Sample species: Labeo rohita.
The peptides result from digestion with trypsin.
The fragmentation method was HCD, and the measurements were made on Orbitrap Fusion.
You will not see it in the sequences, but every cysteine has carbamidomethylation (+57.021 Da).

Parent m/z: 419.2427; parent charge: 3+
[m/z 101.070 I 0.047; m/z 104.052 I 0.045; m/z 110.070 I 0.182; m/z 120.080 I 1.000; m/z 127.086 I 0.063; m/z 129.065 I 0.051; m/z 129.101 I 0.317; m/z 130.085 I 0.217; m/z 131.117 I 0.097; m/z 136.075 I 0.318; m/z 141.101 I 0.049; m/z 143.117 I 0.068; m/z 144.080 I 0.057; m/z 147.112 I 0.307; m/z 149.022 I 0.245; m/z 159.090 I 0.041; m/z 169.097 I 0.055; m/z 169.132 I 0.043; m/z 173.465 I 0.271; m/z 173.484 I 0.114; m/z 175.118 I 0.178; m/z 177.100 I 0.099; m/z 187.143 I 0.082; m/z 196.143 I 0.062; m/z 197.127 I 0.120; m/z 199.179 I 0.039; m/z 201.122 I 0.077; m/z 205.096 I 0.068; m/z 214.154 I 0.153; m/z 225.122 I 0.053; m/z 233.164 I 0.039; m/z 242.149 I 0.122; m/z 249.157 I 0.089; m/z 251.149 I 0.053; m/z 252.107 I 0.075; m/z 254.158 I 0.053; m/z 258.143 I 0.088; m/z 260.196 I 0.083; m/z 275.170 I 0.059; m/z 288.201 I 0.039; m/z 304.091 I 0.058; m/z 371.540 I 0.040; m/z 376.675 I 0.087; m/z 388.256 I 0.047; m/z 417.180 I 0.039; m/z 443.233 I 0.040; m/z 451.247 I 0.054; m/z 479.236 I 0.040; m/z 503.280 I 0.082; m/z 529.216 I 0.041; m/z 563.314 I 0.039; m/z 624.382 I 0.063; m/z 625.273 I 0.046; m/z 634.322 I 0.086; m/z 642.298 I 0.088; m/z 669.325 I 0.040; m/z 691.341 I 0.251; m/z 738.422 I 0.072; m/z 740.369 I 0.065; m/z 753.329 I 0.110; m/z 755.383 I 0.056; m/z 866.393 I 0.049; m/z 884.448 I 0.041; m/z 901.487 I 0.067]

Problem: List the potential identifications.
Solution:
  IQIYNHNLLK, probability 99%

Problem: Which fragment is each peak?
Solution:
101.070  imm(Q)
110.070  imm(H)
129.101  y1-18
130.085  y1-17
136.075  imm(Y)
147.112  y1
187.143  y3(2+)
214.154  a2
225.122  b2-17
242.149  b2
260.196  y2
451.247  y7(2+)
479.236  NHNL internal
529.216  YNHN internal
624.382  y5
738.422  y6
884.448  y7-17
901.487  y7

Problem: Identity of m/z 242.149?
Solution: m/z 242.149 corresponds to b2, i.e. the first 2 residues (IQ), charge 1+.

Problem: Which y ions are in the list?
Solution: y1, y2, y3, y5, y6 and y7.

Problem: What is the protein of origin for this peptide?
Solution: Unconventional myosin-VIIa (ROHU_014286, A0A498NUD1), residues 216 to 225.